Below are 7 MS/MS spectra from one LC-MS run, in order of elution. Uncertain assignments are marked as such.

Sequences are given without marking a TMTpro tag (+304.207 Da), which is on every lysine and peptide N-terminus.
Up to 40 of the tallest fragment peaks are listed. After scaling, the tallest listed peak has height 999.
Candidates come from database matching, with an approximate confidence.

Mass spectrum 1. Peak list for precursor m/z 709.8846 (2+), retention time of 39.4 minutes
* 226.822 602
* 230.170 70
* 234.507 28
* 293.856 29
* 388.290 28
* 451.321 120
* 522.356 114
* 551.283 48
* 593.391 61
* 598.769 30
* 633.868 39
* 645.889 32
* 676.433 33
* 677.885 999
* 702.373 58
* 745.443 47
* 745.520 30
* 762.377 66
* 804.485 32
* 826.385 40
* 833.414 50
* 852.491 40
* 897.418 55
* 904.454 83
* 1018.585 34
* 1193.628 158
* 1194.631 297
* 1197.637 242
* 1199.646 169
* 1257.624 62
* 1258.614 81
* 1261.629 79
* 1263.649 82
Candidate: MDQM(ox)AAK (tentative, 50%); or M(ox)DQMAAK (tentative, 40%)
The fragments leave the site open.
Measured neutral mass: 1417.755 Da
Fragment matches under the best match: y1 = 451.321, y2 = 522.356, b2 = 551.283, y3 = 593.391, y4-CH4SO = 676.433, p-CH4SO^2+ = 677.885, b4-CH4SO = 762.377, b4 = 826.385, b5-CH4SO = 833.414, b5 = 897.418, b6-CH4SO = 904.454

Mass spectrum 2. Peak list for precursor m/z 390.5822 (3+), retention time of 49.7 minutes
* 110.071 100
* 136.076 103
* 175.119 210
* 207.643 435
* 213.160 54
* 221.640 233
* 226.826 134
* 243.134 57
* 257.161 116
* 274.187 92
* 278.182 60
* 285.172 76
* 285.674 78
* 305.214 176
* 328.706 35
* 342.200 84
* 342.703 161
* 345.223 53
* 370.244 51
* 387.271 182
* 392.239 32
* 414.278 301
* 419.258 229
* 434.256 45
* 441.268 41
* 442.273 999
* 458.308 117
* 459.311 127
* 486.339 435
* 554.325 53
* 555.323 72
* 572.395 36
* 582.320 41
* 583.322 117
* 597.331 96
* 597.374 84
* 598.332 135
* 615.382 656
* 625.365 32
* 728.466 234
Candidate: HIEVIVR (confident, 99%)
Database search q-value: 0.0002 | Measured neutral mass: 1168.725 Da
Fragment matches: immonium H = 110.071, y1 = 175.119, int(VI) = 213.160, b1^2+ = 221.640, int(IE) = 243.134, y2-NH3 = 257.161, y2 = 274.187, b2^2+ = 278.182, cleaved tag = 305.214, int(IEV) = 342.200, b3^2+ = 342.703, y3-NH3 = 370.244, y3 = 387.271, b4^2+ = 392.239, a1 = 414.278, int(EVIV) = 441.268, b1 = 442.273, y4 = 486.339, y5-H2O = 597.374, y5 = 615.382, y6 = 728.466

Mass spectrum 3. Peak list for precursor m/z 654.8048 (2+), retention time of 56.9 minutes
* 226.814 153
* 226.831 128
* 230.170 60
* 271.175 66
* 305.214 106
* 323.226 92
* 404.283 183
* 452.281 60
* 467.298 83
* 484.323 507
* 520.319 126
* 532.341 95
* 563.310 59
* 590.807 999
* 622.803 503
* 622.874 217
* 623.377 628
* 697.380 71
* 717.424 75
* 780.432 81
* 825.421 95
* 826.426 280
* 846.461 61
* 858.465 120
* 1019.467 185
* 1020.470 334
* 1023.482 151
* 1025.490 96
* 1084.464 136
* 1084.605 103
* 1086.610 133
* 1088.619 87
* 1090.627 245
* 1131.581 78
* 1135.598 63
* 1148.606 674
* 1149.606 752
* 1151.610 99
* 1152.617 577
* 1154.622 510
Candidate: M(ox)WSFM(ox)DR (tentative, 60%)
Measured neutral mass: 1307.595 Da
Fragment matches: cleaved tag = 305.214, p-CH4SO^2+ = 622.803, b5 = 1019.467

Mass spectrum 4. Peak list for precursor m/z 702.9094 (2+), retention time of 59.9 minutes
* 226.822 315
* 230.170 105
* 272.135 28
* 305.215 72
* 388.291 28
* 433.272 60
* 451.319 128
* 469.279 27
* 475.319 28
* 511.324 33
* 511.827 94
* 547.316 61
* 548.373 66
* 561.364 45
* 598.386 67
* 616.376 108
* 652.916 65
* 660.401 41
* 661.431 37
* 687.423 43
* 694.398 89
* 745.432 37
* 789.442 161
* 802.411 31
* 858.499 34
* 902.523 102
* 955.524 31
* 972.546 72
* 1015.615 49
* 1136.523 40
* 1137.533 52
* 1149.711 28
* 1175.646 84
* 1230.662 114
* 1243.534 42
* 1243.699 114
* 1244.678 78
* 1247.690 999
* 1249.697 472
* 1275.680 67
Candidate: QNLELLTNR (confident, 99%)
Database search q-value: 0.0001 | Measured neutral mass: 1403.804 Da
Fragment matches: y2-NH3 = 272.135, cleaved tag = 305.215, b1 = 433.272, b2 = 547.316, y5 = 616.376, b3 = 660.401, p-NH3^2+ = 694.398, y6 = 745.432, b4 = 789.442, y7 = 858.499, b5 = 902.523, y8-NH3 = 955.524, y8 = 972.546, b6 = 1015.615

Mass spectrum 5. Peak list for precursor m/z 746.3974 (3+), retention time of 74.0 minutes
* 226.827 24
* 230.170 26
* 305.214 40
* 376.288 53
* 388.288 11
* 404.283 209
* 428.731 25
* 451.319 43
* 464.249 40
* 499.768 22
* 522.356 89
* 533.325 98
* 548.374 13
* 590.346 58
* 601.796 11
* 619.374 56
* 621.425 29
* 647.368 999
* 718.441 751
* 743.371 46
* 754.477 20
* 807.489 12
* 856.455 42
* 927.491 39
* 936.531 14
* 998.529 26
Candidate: YGSMIAAM(ox)GVEDAVAK (leaning, 70%); or YGSMLAAM(ox)GVEDAVAK (doubtful, 20%)
I/L variants: identical fragment masses.
Measured neutral mass: 2236.170 Da
Fragment matches under the best match: cleaved tag = 305.214, y1 = 451.319, y2 = 522.356, y3 = 621.425, b4 = 743.371, y5 = 807.489, b5 = 856.455, b6 = 927.491, y6 = 936.531, b7 = 998.529

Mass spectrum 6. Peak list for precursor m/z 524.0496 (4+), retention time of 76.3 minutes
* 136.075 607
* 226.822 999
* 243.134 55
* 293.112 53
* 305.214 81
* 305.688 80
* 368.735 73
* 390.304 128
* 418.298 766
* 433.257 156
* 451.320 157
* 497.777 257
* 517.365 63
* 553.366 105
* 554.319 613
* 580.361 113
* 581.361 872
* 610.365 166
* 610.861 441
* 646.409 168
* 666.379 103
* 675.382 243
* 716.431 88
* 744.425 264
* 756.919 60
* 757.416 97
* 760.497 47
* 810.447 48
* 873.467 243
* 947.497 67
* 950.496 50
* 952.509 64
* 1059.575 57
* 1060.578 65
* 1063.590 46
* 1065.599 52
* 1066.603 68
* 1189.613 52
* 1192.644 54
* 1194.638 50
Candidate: LYYELLEEREK (confident, 99%)
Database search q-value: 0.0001 | Measured neutral mass: 2092.169 Da
Fragment matches: immonium Y = 136.075, int(EL) = 243.134, int(YE) = 293.112, cleaved tag = 305.214, y3^2+ = 368.735, a1 = 390.304, b1 = 418.298, y4^2+ = 433.257, y1 = 451.320, y5^2+ = 497.777, a2 = 553.366, y6^2+ = 554.319, y2 = 580.361, b2 = 581.361, y7^2+ = 610.861, y8-H2O^2+ = 666.379, y8^2+ = 675.382, a3 = 716.431, b3 = 744.425, y9^2+ = 756.919, b9^2+ = 757.416, b4 = 873.467

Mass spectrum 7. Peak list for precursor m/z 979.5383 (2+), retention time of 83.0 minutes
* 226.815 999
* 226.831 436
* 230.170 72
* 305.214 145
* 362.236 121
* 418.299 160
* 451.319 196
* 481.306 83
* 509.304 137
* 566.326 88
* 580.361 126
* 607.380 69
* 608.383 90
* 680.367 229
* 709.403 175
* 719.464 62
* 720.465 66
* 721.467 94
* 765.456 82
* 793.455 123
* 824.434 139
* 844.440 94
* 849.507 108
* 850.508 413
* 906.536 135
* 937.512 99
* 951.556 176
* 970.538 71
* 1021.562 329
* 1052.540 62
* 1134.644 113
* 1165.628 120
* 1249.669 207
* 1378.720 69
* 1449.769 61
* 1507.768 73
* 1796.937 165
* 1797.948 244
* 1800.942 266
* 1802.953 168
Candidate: GFGNILDIDEEK (confident, 99%)
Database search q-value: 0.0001 | Measured neutral mass: 1957.062 Da
Fragment matches: cleaved tag = 305.214, b1 = 362.236, y1 = 451.319, a2 = 481.306, b2 = 509.304, b3 = 566.326, y2 = 580.361, b4 = 680.367, y3 = 709.403, a5 = 765.456, b5 = 793.455, y4 = 824.434, b6 = 906.536, y5 = 937.512, p-H2O^2+ = 970.538, b7 = 1021.562, y6 = 1052.540, b8 = 1134.644, y7 = 1165.628, b9 = 1249.669, b10 = 1378.720, y10 = 1449.769, b11 = 1507.768

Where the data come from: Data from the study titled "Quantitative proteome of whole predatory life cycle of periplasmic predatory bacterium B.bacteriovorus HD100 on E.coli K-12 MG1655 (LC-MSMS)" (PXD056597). The biological source of the sample is Bdellovibrio bacteriovorus HD100. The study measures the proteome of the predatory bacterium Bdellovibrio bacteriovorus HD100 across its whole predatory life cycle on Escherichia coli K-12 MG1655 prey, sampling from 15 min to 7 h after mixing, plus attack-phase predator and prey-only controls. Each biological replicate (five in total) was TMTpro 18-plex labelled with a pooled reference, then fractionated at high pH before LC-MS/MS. Cell pellets boiled in SDS/DTT, SP3 cleanup, trypsin digestion, TMTpro 18-plex labelling with pooled reference, high-pH reversed-phase prefractionation into 9 pools, nano-LC C18 DDA on Orbitrap with HCD. Recorded for this sample: strain: HD100 and K-12 MG1655; material: cell pellet; genotype: wild type; medium: Ca/HEPES buffer. Proteins were cut into peptides with trypsin. Spectra were acquired on Orbitrap Fusion Lumos.